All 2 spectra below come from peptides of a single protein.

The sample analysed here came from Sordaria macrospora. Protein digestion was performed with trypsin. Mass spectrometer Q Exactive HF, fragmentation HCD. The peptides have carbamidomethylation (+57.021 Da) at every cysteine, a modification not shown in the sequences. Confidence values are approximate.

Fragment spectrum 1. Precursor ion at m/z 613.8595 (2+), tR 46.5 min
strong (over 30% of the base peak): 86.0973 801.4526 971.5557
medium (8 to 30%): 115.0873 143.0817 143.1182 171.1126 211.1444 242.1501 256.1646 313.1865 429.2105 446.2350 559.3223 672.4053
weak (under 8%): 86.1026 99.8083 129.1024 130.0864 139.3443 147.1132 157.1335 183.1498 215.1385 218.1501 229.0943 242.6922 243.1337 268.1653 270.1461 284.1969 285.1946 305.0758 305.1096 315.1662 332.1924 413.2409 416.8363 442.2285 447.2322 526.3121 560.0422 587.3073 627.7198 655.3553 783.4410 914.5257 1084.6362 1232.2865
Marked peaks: 86.0973 imm. L/I, 115.0873 a2, 129.1024 y1-H2O, 130.0864 y1-NH3, 143.0817 b2, 143.1182 int. LG-CO, 147.1132 y1, 171.1126 int. LG, 215.1385 int. LE-CO, 218.1501 y2, 229.0943 int. NN, 242.1501 int. ALG, 243.1337 int. LE, 256.1646 b3, 284.1969 int. LGL, 285.1946 a4, 313.1865 b4, 315.1662 y3-NH3, 332.1924 y3, 413.2409 int. LGLE, 429.2105 y4-NH3, 446.2350 y4, 559.3223 y5, 672.4053 y6, 783.4410 y7-H2O, 801.4526 y7, 914.5257 y8, 971.5557 y9, 1084.6362 y10
Peptide call: AALGLELINNAK (confidence 99%)

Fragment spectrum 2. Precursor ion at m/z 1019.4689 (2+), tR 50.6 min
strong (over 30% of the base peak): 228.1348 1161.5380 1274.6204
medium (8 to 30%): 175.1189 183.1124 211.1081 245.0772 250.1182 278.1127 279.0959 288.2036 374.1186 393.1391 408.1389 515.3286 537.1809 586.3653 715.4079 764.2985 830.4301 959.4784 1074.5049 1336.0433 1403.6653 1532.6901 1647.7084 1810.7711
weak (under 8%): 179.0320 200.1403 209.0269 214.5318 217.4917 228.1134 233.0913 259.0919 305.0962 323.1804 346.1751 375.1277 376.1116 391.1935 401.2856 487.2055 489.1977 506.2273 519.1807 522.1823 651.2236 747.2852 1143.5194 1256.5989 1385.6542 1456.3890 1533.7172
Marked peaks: 175.1189 y1, 200.1403 a2, 211.1081 b2-NH3, 228.1348 b2, 245.0772 int. DE, 250.1182 int. NY-CO, 259.0919 int. EE, 278.1127 int. NY, 279.0959 int. YD, 288.2036 y2, 374.1186 int. DEE, 391.1935 b3, 393.1391 int. NYD, 401.2856 y3, 408.1389 int. YDE, 487.2055 int. DEEL, 489.1977 b4-NH3, 506.2273 b4, 515.3286 y4, 522.1823 int. NYDE, 537.1809 int. YDEE, 586.3653 y5, 715.4079 y6, 747.2852 b6-NH3, 764.2985 b6, 830.4301 y7, 959.4784 y8, 1074.5049 y9, 1143.5194 y10-H2O, 1161.5380 y10, 1256.5989 y11-H2O, 1274.6204 y11, 1385.6542 y12-H2O, 1403.6653 y12, 1532.6901 y13, 1647.7084 y14, 1810.7711 y15
Peptide call: INYDEELSDEDEANILR (confidence 99%)

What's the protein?
Uncharacterized protein (SMACR_03336, A0A8S8ZG01).